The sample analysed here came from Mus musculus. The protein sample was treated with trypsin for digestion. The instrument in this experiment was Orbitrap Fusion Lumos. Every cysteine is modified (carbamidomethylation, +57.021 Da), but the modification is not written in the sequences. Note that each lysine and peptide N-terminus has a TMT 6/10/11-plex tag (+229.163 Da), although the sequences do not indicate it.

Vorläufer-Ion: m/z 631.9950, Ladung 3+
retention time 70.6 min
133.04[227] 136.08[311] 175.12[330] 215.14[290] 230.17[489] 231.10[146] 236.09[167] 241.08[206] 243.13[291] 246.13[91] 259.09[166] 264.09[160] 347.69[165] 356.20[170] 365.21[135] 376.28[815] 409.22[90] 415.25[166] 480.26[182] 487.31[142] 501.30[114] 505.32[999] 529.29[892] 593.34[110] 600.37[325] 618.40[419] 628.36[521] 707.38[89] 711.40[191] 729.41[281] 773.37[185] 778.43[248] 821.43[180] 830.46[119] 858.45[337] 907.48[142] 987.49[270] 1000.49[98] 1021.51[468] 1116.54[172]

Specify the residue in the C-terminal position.
The residue is lysine (K).

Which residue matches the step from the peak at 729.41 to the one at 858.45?
The gap is 129.04, which matches glutamate (E), residue mass 129.04.

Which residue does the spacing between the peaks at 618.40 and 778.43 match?
Measured gap 160.03 versus residue mass 160.03: a match to cysteine (C) with carbamidomethylation.

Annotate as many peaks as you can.
| m/z | ion |
|---|---|
| 376.28 | y1 +K |
| 505.32 | y2 +E |
| 618.40 | y3 +L |
| 778.43 | y4 +C |
| 907.48 | y5 +E |
| 415.25 | b2 +GQ |
| 529.29 | b3 +N |
| 628.36 | b4 +V |
| 729.41 | b5 +T |
| 858.45 | b6 +E |
| 987.49 | b7 +E |
| 1116.54 | b8 +E |
| 487.31 | y2-H2O |
| 711.40 | b5-H2O |
| 501.30 | a3 |
| 600.37 | a4 |
| 830.46 | a6 |
| 215.14 | internal-LE-CO |
| 231.10 | internal-TE |
| 241.08 | internal-EE-H2O |
| 243.13 | internal-LE |
| 259.09 | internal-EE |
| 133.04 | imm. C(cam) |
| 230.17 | whole tag |

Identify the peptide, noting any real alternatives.
1. GQNVTEEECLEK | high

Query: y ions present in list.
y1, y2, y3, y4 and y5.

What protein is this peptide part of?
Glycolipid transfer protein (Gltp, Q9JL62), residues 168 to 179.